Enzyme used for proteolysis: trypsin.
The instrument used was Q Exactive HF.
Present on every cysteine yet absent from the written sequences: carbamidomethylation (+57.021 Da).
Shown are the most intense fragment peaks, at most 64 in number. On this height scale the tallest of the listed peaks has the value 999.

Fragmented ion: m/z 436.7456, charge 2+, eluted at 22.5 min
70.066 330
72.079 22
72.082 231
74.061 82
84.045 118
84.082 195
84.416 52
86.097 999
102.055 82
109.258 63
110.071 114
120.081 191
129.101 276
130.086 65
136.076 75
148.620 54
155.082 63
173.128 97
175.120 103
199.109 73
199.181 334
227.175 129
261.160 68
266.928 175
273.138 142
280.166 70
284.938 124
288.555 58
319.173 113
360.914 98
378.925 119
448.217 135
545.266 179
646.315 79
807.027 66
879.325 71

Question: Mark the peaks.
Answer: y1 +R 175.12, y3 +GS 319.17, y4 +E 448.22, y5 +P 545.27, y5 2+ 273.14, y6 +T 646.32, b2 +LL 227.18, a2 199.18, TP internal 199.11, immonium P 70.07, immonium T 74.06, immonium E-H2O 84.05, immonium L/I 86.10, immonium E 102.06

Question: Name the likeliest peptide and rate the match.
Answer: LLTPEGSR, probability 99%

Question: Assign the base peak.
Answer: Identity of m/z 86.097: immonium L/I - the immonium ion of leucine or isoleucine.

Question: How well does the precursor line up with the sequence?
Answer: The mass error is +0.4 ppm, as the calculated m/z is 436.7454.